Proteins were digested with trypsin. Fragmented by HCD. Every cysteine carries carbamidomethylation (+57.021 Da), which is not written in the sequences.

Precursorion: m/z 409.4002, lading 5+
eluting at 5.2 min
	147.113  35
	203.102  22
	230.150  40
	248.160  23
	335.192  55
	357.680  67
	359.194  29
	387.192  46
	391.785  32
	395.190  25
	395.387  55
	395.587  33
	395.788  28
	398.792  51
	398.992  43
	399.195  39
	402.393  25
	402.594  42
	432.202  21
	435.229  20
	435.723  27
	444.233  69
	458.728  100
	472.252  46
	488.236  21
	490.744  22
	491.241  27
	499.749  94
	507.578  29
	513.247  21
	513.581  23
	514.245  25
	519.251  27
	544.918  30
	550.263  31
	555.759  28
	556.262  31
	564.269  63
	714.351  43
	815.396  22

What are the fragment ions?
458.728 y8^2, 499.749 b8^2, 357.680 y6^2, 564.269 b9^2, 335.192 y3, 472.252 y4, 387.192 b6^2, 714.351 y6, 230.150 b2, 399.195 y7-H2O^2, 147.113 y1, 556.262 b9-NH3^2 isotope, 359.194 b3, 555.759 b9-NH3^2, 519.251 y13^3, 435.723 b7^2, 491.241 b8-NH3^2, 514.245 y9-H2O^2, 248.160 y2, 815.396 y7, 490.744 b8-H2O^2, 203.102 internal TT, 488.236 b4

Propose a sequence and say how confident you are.
KTEEERPQETTNQHSTK
ID confidence: almost certain

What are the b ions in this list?
b2, b3, b4, b6, b7, b8 and b9.

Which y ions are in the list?
y1, y2, y3, y4, y6, y7, y8 and y13.

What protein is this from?
Pre-mRNA cleavage complex 2 protein Pcf11 (PCF11, O94913), residues 560 to 576.

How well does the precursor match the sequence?
A theoretical m/z of 409.4006 puts the error at -0.9 ppm.